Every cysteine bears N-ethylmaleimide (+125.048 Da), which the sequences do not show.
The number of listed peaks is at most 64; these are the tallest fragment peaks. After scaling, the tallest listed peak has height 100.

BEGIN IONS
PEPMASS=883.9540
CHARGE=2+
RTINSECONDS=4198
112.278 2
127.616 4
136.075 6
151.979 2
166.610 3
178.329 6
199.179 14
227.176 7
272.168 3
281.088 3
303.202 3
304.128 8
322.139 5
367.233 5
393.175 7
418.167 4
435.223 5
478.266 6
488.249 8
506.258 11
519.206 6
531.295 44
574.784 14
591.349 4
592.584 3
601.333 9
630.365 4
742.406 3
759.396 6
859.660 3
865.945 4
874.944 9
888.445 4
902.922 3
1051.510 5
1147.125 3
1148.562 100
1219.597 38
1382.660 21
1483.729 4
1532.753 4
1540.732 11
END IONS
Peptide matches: {"LLGTYAPYEEVPMGVK": "confident"}
Elemental formula: C82H127N17O24S
Calculated mass: 1765.8961 Da
Error: -1.5 ppm
Cleavages seen: 9 of 15
Precursor neutral mass: 1765.893 Da
Annotated peaks: imm Y = 136.075, a(2) = 199.179, b(2) = 227.176, y(3) = 303.202, internal-GTY-H2O = 304.128, internal-GTY = 322.139, b(4)-H2O = 367.233, internal-GTYA = 393.175, internal-LGTY = 435.223, internal-PYEE = 519.206, y(5) = 531.295, y(10)^2+ = 574.784, b(6)-H2O = 601.333, y(6) = 630.365, precursor-H2O^2+ = 874.944, y(8) = 888.445, y(9) = 1051.510, y(10) = 1148.562, y(11) = 1219.597, y(12) = 1382.660, y(14) = 1540.732

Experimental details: The study's record names Yarrowia lipolytica and Rhodotorula toruloides. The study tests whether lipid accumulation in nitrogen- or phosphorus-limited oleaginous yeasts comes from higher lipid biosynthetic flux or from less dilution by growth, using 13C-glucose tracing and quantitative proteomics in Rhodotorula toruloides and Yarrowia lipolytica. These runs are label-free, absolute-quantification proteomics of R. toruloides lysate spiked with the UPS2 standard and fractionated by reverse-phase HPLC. Recorded for this sample: strain: IFO0880; material: cells; method: label-free data-dependent acquisition, Orbitrap Fusion Lumos. Peptides were produced with trypsin as the protease. Spectra were acquired by HCD fragmentation.